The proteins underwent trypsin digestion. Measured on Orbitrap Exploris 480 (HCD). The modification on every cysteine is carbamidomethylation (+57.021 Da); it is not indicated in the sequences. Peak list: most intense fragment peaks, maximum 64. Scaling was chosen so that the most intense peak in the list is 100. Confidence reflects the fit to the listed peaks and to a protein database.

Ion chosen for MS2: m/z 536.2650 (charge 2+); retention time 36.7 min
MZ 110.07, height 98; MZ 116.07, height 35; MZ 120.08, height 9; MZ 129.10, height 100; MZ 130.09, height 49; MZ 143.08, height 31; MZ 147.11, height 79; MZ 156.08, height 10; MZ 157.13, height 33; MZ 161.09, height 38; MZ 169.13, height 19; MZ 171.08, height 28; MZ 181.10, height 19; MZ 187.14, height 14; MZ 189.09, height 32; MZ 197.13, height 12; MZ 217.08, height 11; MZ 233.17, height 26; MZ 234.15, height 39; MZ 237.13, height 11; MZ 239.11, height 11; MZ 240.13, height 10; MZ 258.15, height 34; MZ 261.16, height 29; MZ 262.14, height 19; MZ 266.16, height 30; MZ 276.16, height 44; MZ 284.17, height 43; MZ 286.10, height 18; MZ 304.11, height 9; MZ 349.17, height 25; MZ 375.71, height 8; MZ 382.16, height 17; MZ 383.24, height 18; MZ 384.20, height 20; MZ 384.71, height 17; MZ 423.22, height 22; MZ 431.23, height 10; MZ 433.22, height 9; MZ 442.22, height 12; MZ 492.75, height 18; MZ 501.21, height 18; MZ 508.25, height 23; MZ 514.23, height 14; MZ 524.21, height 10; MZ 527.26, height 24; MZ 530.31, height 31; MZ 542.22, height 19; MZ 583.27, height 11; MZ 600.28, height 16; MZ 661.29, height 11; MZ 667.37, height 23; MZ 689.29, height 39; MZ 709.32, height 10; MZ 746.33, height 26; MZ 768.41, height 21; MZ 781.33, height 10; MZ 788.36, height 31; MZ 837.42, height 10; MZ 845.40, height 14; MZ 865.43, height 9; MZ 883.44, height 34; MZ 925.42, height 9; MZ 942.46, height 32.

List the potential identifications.
STDTHFVHK - 0.99

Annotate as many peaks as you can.
110.07: imm(H), 120.08: imm(F), 129.10: y1-H2O, 130.09: y1-NH3, 147.11: y1, 161.09: a2, 171.08: b2-H2O, 189.09: b2, 217.08: TD internal, 237.13: VH internal, 239.11: TH internal, 266.16: y2-H2O, 284.17: y2, 286.10: b3-H2O, 304.11: b3, 375.71: y6-H2O++, 383.24: y3, 384.20: HFV internal, 384.71: y6++, 433.22: y7-H2O++, 442.22: y7++, 492.75: y8++, 501.21: DTHF internal, 514.23: a5, 524.21: b5-H2O, 527.26: parent-H2O++, 530.31: y4, 542.22: b5, 661.29: a6, 667.37: y5, 689.29: b6, 768.41: y6, 788.36: b7, 865.43: y7-H2O, 883.44: y7, 925.42: b8

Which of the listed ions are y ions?
y1, y2, y3, y4, y5, y6, y7 and y8.

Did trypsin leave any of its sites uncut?
Missed cleavages: none.

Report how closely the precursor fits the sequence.
We calculate m/z 536.2645, so the error is +0.9 ppm.